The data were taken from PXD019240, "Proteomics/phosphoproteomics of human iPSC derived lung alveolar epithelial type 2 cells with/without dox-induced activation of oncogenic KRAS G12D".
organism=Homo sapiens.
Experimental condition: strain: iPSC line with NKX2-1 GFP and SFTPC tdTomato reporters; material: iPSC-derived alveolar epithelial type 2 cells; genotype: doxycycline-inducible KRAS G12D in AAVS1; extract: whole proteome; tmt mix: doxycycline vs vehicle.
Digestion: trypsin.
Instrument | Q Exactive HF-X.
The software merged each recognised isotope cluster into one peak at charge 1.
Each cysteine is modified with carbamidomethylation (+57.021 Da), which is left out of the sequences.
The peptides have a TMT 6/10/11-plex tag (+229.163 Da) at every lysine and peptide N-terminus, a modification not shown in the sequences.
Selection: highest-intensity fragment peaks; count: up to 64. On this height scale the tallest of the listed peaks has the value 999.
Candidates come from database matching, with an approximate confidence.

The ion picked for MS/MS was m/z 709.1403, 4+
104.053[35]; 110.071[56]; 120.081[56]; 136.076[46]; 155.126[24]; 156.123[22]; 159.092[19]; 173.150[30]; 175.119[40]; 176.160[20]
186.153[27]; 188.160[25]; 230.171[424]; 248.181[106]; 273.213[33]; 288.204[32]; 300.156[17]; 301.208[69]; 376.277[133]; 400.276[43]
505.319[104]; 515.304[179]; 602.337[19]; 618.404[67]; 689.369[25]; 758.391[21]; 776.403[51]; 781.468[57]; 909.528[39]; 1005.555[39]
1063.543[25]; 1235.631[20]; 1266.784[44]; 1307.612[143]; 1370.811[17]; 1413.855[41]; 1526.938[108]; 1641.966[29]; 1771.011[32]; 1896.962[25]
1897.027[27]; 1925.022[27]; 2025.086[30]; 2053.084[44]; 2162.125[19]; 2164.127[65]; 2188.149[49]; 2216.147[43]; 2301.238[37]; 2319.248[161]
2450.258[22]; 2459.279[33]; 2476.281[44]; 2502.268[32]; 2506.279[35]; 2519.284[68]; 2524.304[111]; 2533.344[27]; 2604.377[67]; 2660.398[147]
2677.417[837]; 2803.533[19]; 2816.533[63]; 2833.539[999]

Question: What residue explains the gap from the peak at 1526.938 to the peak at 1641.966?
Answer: For a gap of 115.028, the match is aspartate (D), with residue mass 115.027.

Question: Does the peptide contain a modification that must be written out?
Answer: No.

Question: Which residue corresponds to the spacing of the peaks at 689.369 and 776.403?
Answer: They sit 87.034 apart, and that matches serine (S) (residue mass 87.032).

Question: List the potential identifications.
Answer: AVDSSSMREDLFKQYIEK [high, 99%]

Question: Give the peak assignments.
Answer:
2833.539  precursor
230.171  intact tag
515.304  b3
2319.248  y15
1307.612  b10
376.277  y1
1526.938  y8
505.319  y2
301.208  b1
618.404  y3
781.468  y4
120.081  imm F
776.403  b6
2188.149  a15
136.076  imm Y
2053.084  b14
1266.784  y6
400.276  b2
2216.147  b15
1413.855  y7
909.528  y5
2301.238  y15-H2O
104.053  imm M
273.213  a1
1771.011  y10
2025.086  a14
1641.966  y9
1897.027  a13
1925.022  b13
2533.344  y17
689.369  b5
1063.543  b8
758.391  b6-H2O
602.337  b4

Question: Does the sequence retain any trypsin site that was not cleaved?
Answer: 2: after R8 and K13.

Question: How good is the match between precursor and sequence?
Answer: The calculated m/z equals 709.1398; accordingly, the error equals +0.7 ppm.

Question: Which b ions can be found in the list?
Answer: b1, b2, b3, b4, b5, b6, b8, b10, b13, b14 and b15.